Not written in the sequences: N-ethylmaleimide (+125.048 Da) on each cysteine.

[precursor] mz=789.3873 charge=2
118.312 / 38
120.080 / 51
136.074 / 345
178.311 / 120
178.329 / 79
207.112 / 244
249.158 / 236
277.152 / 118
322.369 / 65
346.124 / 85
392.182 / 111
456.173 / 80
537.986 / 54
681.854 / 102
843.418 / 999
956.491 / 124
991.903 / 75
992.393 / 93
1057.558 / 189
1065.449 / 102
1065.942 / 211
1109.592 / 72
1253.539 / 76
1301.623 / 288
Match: YLDETLPNEDLQK
How sure: 0.90
Mods: none | Formula: C69H108N16O26 | Monoisotopic mass: 1576.7621 Da | Precursor error: -1.3 ppm | Explained intensity: 65% | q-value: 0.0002 | Neutral mass: 1576.760 Da | Stretches of unproven order: Y1-L2, P7-K13
Peaks accounted for:
843.418 → y7
956.491 → y8 +L
1057.558 → y9 +T
1301.623 → y11 +DE
277.152 → b2 +YL
392.182 → b3 +D
249.158 → a2
346.124 → DET internal
456.173 → PNED internal
136.074 → immonium Y

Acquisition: Species in the dataset: Yarrowia lipolytica and Rhodotorula toruloides. Recorded for this sample: strain: IFO0880; material: cells; method: label-free data-dependent acquisition, Orbitrap Fusion Lumos. Cleaved with trypsin. Fragmentation method: HCD.